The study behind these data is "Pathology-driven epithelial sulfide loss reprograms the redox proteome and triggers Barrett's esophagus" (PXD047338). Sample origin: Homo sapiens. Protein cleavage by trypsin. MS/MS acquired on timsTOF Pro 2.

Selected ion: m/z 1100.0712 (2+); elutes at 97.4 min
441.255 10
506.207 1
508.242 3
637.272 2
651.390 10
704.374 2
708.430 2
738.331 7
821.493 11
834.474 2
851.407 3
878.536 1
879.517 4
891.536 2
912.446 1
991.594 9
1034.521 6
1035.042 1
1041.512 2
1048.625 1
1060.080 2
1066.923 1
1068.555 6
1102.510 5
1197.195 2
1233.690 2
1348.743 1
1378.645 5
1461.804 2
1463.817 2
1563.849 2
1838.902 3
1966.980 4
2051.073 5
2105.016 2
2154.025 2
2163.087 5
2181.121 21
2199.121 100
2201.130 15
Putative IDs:
1. RGGAVPIGIGIGNADITEM(ox)QTI (very high, 99%)
Modified residues: oxidation on M19
Elemental formula: C93H159N27O32S
Monoisotopic mass: 2198.1365 Da
Intensity explained: 67%
Bonds covered: 13 of 21
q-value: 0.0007
Assigned peaks:
441.255 10 b5
506.207 1 ?
508.242 3 y4
637.272 2 y5
651.390 10 b7
704.374 2 ?
708.430 2 ?
738.331 7 y6
821.493 11 b9
834.474 2 ?
851.407 3 y7
878.536 1 ?
879.517 4 ?
891.536 2 ?
912.446 1 ?
991.594 9 b11
1034.521 6 b21²⁺
1035.042 1 ?
1041.512 2 ?
1048.625 1 b12
1060.080 2 ?
1066.923 1 ?
1068.555 6 ?
1102.510 5 ?
1197.195 2 ?
1233.690 2 b14
1348.743 1 b15
1378.645 5 y13
1461.804 2 b16
1463.817 2 ?
1563.849 2 ?
1838.902 3 b19
1966.980 4 b20
2051.073 5 ?
2105.016 2 ?
2154.025 2 ?
2163.087 5 ?
2181.121 21 ?
2199.121 100 parent
2201.130 15 ?